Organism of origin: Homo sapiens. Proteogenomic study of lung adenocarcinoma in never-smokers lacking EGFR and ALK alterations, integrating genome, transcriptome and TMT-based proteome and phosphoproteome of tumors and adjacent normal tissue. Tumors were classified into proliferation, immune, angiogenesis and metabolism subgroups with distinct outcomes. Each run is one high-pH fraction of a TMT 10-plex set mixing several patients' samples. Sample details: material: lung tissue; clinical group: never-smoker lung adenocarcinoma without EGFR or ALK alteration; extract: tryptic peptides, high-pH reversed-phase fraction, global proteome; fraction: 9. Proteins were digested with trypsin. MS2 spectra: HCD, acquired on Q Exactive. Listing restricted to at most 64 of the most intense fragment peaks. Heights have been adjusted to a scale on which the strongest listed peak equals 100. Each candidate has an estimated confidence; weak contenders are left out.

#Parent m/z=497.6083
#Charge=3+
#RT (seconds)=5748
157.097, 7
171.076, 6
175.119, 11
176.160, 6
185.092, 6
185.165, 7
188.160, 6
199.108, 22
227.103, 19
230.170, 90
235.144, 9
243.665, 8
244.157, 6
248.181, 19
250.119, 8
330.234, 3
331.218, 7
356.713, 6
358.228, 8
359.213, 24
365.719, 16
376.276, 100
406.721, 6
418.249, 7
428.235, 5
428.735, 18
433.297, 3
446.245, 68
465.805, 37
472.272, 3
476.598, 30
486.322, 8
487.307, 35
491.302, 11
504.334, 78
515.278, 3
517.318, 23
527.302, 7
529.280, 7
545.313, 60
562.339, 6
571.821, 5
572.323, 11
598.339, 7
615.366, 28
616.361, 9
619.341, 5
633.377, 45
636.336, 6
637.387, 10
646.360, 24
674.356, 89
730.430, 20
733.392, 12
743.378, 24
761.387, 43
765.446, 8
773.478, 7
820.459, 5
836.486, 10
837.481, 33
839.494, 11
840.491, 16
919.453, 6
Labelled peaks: y1 376.28 | y2 504.33 | y3 633.38 | y4 730.43 | y4^2 365.72 | b1 359.21 | b2 446.25 | b3 545.31 | b4 674.36 | b5 761.39 | y2-H2O 486.32 | y2-NH3 487.31 | y2-NH3^2 244.16 | y3-H2O 615.37 | y4-H2O^2 356.71 | b2-H2O 428.24 | b3-H2O 527.30 | b5-H2O 743.38 | a1 331.22 | a2 418.25 | a3 517.32 | a4 646.36 | a5 733.39 | internal-SP-CO 157.10 | internal-SP 185.09 | internal-PE-CO 199.11 | internal-PE 227.10 | cleaved tag 230.17
Potential peptides: {"(+229.16)-ESVESPEQK(+229.16)": "near certain"}
Modified residues: a TMT 6/10/11-plex tag on the N-terminus and a TMT 6/10/11-plex tag on K9; Calculated mass: 1489.8030 Da; Mass error: +0.1 ppm; Explained intensity: 71%; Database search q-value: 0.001; Measured neutral mass: 1489.803 Da